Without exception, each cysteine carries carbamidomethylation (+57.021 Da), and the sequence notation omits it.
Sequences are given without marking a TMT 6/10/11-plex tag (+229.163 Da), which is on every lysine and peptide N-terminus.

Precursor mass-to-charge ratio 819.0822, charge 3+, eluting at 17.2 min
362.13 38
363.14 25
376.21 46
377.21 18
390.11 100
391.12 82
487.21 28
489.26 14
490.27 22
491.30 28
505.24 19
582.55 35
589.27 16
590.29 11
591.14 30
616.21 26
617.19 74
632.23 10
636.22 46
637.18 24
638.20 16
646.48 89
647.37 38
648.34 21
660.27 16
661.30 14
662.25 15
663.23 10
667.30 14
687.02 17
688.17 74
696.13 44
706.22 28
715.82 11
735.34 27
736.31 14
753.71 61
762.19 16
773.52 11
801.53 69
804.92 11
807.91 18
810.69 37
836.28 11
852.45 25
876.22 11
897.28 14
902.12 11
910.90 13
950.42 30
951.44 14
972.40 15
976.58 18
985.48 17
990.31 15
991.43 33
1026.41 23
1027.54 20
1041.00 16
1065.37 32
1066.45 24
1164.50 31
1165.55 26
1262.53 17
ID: QEPQGQEHQVDNTVMEK
Estimated confidence: 0.99
Lower-ranked matches: none close
PTMs: only the fixed ones | Monoisotopic mass: 2454.2215 Da | Matched intensity: 41% | Bond coverage: 11 of 16 | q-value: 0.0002 | Observed mass: 2454.225 Da | Stretches of unproven order: Q1-E2, P3-Q6, H8-Q9
Explained peaks: 376.21 y1, 487.21 b2, 505.24 y2, 636.22 y3, 637.18 y3 M+1, 646.48 b9++, 696.13 b10++, 715.82 y10++, 735.34 y4, 736.31 y4 M+1, 753.71 b11++, 801.53 b12-H2O++, 810.69 b12++, 836.28 y5, 897.28 b6, 910.90 b14++, 950.42 y6, 951.44 y6 M+1, 1026.41 b7, 1065.37 y7, 1066.45 y7 M+1, 1164.50 y8, 1165.55 y8 M+1

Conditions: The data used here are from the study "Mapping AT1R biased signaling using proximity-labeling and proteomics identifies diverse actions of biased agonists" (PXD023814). Species: Homo sapiens. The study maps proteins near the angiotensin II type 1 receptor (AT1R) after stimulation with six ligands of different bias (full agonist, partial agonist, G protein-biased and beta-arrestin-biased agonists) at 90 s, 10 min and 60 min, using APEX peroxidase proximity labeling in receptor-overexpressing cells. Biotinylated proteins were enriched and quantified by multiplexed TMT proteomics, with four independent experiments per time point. Sample details: material: cells (streptavidin-enriched proximity-labeled proteins); genotype: doxycycline-inducible AT1R-APEX overexpression; extract: biotin-streptavidin enrichment; method: TMT multiplexed labeling, Orbitrap. Digest: trypsin. Precursors were fragmented using CID. Fragment tolerance: 0.5 m/z.